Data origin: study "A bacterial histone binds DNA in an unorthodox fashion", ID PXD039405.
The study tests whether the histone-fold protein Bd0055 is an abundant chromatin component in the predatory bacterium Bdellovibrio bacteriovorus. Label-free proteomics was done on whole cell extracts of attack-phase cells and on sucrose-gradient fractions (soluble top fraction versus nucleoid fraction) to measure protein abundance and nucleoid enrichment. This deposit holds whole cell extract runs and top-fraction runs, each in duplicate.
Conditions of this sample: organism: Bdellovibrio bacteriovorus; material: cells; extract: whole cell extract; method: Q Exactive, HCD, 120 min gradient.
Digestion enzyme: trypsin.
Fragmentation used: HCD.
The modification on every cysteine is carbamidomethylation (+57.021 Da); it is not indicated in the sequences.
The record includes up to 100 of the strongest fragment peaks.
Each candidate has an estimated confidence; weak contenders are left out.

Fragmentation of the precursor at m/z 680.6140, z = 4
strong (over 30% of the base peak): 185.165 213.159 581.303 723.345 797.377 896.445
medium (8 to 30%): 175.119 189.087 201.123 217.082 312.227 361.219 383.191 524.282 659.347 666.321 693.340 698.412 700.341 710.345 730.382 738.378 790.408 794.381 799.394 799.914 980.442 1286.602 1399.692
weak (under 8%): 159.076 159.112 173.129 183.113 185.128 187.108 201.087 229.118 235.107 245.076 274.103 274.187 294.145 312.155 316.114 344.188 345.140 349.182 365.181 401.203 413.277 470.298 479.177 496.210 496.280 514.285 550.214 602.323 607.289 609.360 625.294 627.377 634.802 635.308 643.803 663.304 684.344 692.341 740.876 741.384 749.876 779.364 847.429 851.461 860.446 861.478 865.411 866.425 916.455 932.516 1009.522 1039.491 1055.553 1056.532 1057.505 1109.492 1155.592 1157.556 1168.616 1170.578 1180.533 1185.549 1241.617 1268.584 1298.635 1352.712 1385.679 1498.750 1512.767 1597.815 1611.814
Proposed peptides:
1) VLVTGADGFIGSHLTELLVSEGYSVR (99%)
Protein match: Probable UDP-glucose 4-epimerase (Bd1678, Q6MMF5); Protein positions: 5-30; Species: Bdellovibrio bacteriovorus
Interpreted peaks: 159.076 internal TG, 159.112 internal VS-CO, 173.129 internal VT-CO, 175.119 y1, 183.113 internal VT-H2O, 185.165 a2, 187.108 internal VS, 189.087 internal SE-CO, 201.123 internal VT, 213.159 b2, 217.082 internal SE, 274.103 internal SEG, 274.187 y2, 312.227 b3, 344.188 y3-NH3, 345.140 internal TGAD, 361.219 y3, 413.277 b4, 470.298 b5, 524.282 y4, 581.303 y5, 692.341 y6-H2O, 710.345 y6, 779.364 y7-H2O, 790.408 b16-H2O^2+, 797.377 y7, 860.446 b9, 896.445 y8, 1009.522 y9, 1352.712 y12, 1597.815 b16